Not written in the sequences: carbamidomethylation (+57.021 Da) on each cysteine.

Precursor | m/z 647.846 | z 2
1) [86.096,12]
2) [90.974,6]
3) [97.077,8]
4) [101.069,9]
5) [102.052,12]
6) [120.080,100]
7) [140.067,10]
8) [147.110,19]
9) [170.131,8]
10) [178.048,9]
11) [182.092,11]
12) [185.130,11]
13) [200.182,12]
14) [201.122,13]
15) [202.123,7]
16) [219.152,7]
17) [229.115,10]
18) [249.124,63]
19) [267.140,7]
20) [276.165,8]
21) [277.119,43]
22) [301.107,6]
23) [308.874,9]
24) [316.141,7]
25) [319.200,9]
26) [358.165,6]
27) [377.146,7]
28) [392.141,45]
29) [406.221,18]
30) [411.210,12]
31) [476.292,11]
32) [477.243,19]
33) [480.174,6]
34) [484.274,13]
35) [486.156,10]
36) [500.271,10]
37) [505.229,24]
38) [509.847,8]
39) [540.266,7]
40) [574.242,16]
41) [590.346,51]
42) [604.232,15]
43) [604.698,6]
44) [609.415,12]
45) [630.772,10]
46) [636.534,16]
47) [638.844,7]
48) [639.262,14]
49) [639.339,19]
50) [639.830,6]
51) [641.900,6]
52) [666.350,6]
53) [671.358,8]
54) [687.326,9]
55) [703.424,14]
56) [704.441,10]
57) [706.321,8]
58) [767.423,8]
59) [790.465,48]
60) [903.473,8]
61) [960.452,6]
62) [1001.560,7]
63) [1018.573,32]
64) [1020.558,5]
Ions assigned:
m/z 147.110: y1 +K
m/z 319.200: y3 +TA
m/z 590.346: y6 +LAS
m/z 703.424: y7 +I
m/z 790.465: y8 +S
m/z 1018.573: y10 +DL
m/z 277.119: b2 +FE
m/z 392.141: b3 +D
m/z 505.229: b4 +L
m/z 201.122: y2-17
m/z 1001.560: y10-17
m/z 574.242: b5-18
m/z 687.326: b6-18
m/z 249.124: a2
m/z 638.844: parent-18^2
m/z 639.339: parent-17^2
m/z 86.096: L/I immonium
m/z 120.080: F immonium
Top hit: FEDLSILASTAK
Conf.: 0.99
Modified residues: none; Molecular formula: C58H95N13O20; Calculated monoisotopic mass: 1293.6816 Da; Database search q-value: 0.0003; Protein match: FAD-dependent oxidoreductase (fixC, I3R5U2); Protein's organism: Haloferax mediterranei; Order not shown by the fragments: F1-E2, L7-S9, T10-A11

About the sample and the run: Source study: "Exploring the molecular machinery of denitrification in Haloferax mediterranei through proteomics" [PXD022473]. The analysed material came from Haloferax mediterranei ATCC 33500. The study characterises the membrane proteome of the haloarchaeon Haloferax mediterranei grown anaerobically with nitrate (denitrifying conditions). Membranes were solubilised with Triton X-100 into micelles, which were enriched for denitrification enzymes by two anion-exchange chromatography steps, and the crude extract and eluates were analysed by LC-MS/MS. Recorded for this sample: strain: R-4 (ATCC 33500); material: membrane fraction (detergent micelles); genotype: wild type; treatment: anaerobic with 50 mM nitrate (denitrifying); time: 6 days anaerobic incubation; medium: 20% salt water with 0.5% yeast extract; extract: Triton X-100 solubilised membrane proteins; method: reversed-phase peptide LC, positive ESI QTOF, Auto MS/MS. Proteolysis: trypsin. The data were collected using CID fragmentation.